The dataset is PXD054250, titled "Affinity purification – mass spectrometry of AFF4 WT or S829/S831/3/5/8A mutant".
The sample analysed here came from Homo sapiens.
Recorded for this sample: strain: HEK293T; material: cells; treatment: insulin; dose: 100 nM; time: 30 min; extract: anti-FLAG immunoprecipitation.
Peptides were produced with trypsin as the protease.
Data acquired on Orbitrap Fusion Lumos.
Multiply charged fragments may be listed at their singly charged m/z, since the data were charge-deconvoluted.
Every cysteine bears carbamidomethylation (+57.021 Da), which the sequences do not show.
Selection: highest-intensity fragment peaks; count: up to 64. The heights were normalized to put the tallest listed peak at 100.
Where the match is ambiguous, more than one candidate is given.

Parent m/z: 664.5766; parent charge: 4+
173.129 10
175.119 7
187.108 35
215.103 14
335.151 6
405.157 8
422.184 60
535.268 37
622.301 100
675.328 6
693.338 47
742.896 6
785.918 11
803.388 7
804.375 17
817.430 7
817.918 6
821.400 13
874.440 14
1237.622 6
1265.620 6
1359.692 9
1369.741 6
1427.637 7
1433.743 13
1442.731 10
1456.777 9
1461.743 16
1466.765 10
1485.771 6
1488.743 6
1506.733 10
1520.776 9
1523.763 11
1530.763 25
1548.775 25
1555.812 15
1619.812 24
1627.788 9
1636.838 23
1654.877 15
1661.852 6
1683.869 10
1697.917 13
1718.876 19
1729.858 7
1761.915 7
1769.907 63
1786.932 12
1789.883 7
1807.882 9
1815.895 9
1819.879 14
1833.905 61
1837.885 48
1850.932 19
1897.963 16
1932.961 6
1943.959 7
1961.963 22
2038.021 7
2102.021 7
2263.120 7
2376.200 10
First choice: DVVMTQT(+79.97)PLSLPVSLGDQASISCR isolated at M+1 (50%); else DVVMT(+79.97)QTPLSLPVSLGDQASISCR isolated at M+1 (15%); else DVVMTQTPLSLPVS(+79.97)LGDQASISCR isolated at M+1 (15%); else DVVMTQTPLS(+79.97)LPVSLGDQASISCR isolated at M+1 (10%)
Too few site-determining ions to place the modification firmly.
Annotation under the best match: 175.119 -> y1+, 335.151 -> y2+, 422.184 -> y3+, 535.268 -> y4+, 622.301 -> y5+, 693.338 -> y6+, 821.400 -> y7+, 215.103 -> b2+, 1661.852 -> b15+, 1833.905 -> b17+, 1961.963 -> b18+, 405.157 -> y3-NH3+, 675.328 -> y6-H2O+, 803.388 -> y7-H2O+, 804.375 -> y7-NH3+, 2102.021 -> b20-H2O+, 187.108 -> a2+